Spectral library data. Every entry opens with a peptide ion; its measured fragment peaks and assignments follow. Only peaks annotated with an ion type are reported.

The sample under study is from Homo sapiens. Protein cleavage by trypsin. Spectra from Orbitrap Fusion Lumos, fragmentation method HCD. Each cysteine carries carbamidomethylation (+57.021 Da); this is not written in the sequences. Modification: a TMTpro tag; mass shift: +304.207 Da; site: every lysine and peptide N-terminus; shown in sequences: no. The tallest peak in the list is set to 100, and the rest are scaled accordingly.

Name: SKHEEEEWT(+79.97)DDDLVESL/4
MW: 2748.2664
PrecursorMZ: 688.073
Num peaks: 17
110.071 18 Imm-H
159.091 19 Imm-W
201.123 15 y2-H2O
219.133 68 y2
330.165 12 y3-H2O
481.307 10 b3 2+
493.264 30 b7 3+
555.291 15 b8 3+
610.349 23 b5 2+
674.870 31 b6 2+
730.654 100 b12 3+
739.391 83 b7 2+
832.431 31 b8 2+
873.948 12 b9-H3PO4 2+
1046.488 70 b12-H3PO4 2+
1095.476 37 b12 2+
1103.031 11 b13-H3PO4 2+
Probability: 99%

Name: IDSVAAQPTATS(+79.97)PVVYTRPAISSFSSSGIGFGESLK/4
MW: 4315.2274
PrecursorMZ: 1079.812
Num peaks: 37
120.080 5 Imm-F
187.071 3 internal GE
200.102 5 internal AQ
305.214 3 cleaved tag
418.298 8 b1
451.320 63 y1
533.325 12 b2
564.404 27 y2
602.347 3 b3-H2O
620.357 15 b3
651.436 42 y3
691.430 4 a4
701.415 4 b4-H2O
719.425 35 b4
762.468 3 y4-H2O
780.478 14 y4
790.462 38 b5
837.499 53 y5
861.499 42 b6
961.563 9 a7
984.568 15 y6
989.557 100 b7
1023.579 3 y7-H2O
1041.589 52 y7
1121.572 4 b18 2+
1154.672 4 y8
1187.658 7 b9
1211.694 6 y9
1248.161 7 y21 2+
1248.659 12 y21 2+ iso1
1258.695 8 b10
1297.689 4 y22 2+
1298.193 7 y22 2+ iso1
1359.743 4 b11
1395.750 7 y24 2+
1396.253 15 y24 2+ iso1
1428.762 7 b12-H3PO4
Probability: 98%

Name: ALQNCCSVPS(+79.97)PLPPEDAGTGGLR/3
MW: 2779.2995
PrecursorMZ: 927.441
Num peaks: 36
175.119 4 y1
265.058 12 internal PS(+79.97)
275.080 2 internal NC
324.155 3 internal PPE
376.251 14 b1
439.181 5 internal PPED
475.194 14 internal PS(+79.97)PL
486.740 9 y10 2+
489.335 18 b2
526.260 2 y11-H2O 2+
535.266 93 y11 2+
560.314 5 y6
617.393 22 b3
631.351 18 y7
723.372 3 y15-H3PO4 2+
731.436 20 b4
746.378 9 y8
772.359 4 y15 2+
772.861 6 y15 2+ iso1
863.472 3 a5
875.419 4 y9
891.466 8 b5
972.471 25 y10
1023.501 3 a6
1051.500 11 b6
1069.524 100 y11
1110.531 5 a7
1120.517 16 b7-H2O
1138.527 31 b7
1182.607 4 y12
1209.600 13 a8
1219.585 19 b8-H2O
1237.596 32 b8
1279.660 10 y13
1445.733 24 y15-H3PO4
1446.736 37 y15-H3PO4 iso1
Probability: 99%

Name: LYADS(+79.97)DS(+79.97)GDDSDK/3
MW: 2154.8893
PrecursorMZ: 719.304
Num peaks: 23
136.075 5 Imm-Y
185.055 5 internal DS-H2O
203.066 8 internal DS
305.214 23 cleaved tag
375.701 5 y4-H2O 2+
390.303 13 a1
418.298 63 b1
451.320 100 y1
553.367 10 a2
566.347 75 y2
581.362 82 b2
624.404 8 a3
635.367 6 y3-H2O
652.398 98 b3
653.379 66 y3
750.394 12 y4-H2O
767.425 47 b4
768.405 48 y4
836.446 8 b5-H3PO4
865.421 6 y5-H2O
883.432 13 y5
940.452 7 y6
951.472 10 b6-H3PO4
Probability: 99%